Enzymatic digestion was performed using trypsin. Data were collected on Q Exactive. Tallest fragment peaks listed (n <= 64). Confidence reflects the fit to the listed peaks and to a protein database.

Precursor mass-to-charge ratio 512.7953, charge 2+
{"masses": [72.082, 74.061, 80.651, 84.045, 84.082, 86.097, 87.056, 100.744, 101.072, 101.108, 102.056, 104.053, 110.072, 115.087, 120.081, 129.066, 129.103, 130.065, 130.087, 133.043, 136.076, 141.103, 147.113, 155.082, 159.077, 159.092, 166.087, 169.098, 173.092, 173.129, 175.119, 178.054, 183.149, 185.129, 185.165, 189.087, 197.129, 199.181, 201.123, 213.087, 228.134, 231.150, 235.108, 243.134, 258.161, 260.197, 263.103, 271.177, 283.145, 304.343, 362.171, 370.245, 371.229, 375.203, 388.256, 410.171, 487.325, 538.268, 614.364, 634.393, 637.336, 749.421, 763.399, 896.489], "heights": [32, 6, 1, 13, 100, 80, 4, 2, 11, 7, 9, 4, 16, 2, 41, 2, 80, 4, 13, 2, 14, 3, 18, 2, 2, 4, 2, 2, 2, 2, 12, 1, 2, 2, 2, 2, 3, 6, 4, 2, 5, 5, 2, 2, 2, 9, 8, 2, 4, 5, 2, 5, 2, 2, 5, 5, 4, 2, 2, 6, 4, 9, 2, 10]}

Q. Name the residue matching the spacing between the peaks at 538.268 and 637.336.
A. Measured gap 99.068 versus residue mass 99.068: a match to valine (V).

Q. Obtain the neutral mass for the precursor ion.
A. Take the m/z, subtract 1.00728, multiply what remains by 2, and you get 1023.576 Da.

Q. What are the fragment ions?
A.
imm(V)	72.082
imm(Q-NH3)	84.045
imm(K-NH3)	84.082
imm(L/I)	86.097
imm(Q)	101.072
a1+	101.108
imm(F)	120.081
y1-H2O+	129.103
y1-NH3+	130.087
y1+	147.113
b2-H2O+	258.161
y2+	260.197
internal-DFV	362.171
y3-H2O+	370.245
y3-NH3+	371.229
internal-FVQ	375.203
y3+	388.256
internal-FDF	410.171
y4+	487.325
b4+	538.268
y5+	634.393
b5+	637.336
y6+	749.421
y7+	896.489

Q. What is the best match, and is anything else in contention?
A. KFDFVQLK
Conf.: secure
Not ruled out: n/a

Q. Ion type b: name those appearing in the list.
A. b4 and b5.

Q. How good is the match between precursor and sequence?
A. The m/z should be 512.7949 in theory, so the error is +0.7 ppm.

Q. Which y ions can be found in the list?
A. y1, y2, y3, y4, y5, y6 and y7.